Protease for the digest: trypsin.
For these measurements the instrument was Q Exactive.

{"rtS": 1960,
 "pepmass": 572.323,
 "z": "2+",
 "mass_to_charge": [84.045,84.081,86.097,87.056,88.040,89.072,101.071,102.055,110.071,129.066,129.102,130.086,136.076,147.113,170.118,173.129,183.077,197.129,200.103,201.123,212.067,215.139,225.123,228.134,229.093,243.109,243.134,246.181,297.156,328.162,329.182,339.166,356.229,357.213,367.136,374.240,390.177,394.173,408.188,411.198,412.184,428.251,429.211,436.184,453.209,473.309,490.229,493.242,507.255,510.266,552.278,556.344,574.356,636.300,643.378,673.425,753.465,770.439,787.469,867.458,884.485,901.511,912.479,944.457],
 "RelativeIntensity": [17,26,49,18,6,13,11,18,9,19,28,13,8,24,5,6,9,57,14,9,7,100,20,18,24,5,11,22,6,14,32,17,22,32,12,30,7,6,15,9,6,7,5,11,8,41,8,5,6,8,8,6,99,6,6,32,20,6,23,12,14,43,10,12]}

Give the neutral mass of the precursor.
Evaluating 2 × (m/z − 1.00728) gives 1142.631 Da.

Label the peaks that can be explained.
Imm-E-H2O	84.045
Imm-K-NH3	84.081
Imm-L/I	86.097
Imm-N	87.056
Imm-Q	101.071
a1	102.055
y1-H2O	129.102
y1-NH3	130.086
y1	147.113
int(VT-CO)	173.129
int(VT)	201.123
a2	215.139
b2-H2O	225.123
int(IN)	228.134
int(NN)	229.093
b2	243.134
y2	246.181
int(NNV)	328.162
a3	329.182
b3-H2O	339.166
y3-H2O	356.229
y3-NH3	357.213
y3	374.240
int(VTVQ)	428.251
int(NNVT)	429.211
b4-H2O	453.209
y4	473.309
b5-H2O	552.278
y5-H2O	556.344
y5	574.356
y6	673.425
y7-NH3	770.439
y7	787.469
y8-NH3	884.485
y8	901.511

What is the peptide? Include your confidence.
EINNVTVQVK (confidence 99%)

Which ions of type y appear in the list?
y1, y2, y3, y4, y5, y6, y7 and y8.